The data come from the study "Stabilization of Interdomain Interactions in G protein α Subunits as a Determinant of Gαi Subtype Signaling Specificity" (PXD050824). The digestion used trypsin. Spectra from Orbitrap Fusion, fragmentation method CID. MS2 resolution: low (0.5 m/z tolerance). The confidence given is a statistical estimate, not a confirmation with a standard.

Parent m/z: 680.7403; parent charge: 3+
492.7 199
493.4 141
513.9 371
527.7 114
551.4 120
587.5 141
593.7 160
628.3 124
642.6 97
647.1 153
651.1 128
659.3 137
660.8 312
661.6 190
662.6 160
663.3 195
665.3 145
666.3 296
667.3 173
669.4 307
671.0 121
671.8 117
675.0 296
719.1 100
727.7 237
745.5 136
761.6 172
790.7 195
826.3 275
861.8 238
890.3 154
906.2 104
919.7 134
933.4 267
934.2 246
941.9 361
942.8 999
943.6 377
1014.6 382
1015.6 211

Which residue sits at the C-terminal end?
R, that is, arginine.

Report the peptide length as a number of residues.
17 residues in total.

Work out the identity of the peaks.
745.5 y9, 1014.6 y12 +PAT, 727.7 y16++, 587.5 b1 +[TMT6plex]-K[TMT6plex], 513.9 b5++, 790.7 b12++, 826.3 b13++ +A, 861.8 b14++ +A, 890.3 b15++ +G, 1015.6 y12 13C

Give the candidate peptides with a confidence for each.
  [TMT6plex]-K[TMT6plex]PVSRPATAAAAAAGSR | near certain, 99%

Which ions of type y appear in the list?
y9, y12 and y16.

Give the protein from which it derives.
ATP-dependent RNA helicase DHX29 (DHX29, Q7Z478), residues 40 to 56.

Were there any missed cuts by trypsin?
None present.

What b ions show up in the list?
b1, b5, b12, b13, b14 and b15.